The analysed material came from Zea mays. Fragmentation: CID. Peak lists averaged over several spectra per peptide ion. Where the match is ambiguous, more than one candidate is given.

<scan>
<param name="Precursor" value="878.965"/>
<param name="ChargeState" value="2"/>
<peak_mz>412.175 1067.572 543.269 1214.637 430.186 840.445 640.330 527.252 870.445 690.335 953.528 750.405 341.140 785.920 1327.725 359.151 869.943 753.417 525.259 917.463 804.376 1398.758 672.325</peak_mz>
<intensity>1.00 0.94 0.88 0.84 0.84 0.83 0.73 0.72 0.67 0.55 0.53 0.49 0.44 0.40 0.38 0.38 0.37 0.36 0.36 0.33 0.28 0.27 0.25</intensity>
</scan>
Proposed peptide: DAATALFNLSILHENK
P(correct): 99%
Mods: none; Calculated monoisotopic mass: 1755.9155 Da; Share of listed intensity explained: 100%
Assignments: 412.175 = b5-H2O | 1067.572 = y9 | 543.269 = b6 | 1214.637 = y10 | 430.186 = b5 | 840.445 = y7 | 640.330 = y5 | 527.252 = y4 | 870.445 = p-NH3^2+ | 690.335 = b7 | 953.528 = y8 | 750.405 = y13^2+ | 341.140 = b4-H2O | 785.920 = y14^2+ | 1327.725 = y11 | 359.151 = b4 | 869.943 = p-H2O^2+ | 753.417 = y6 | 525.259 = b6-H2O | 917.463 = b9 | 804.376 = b8 | 1398.758 = y12 | 672.325 = b7-H2O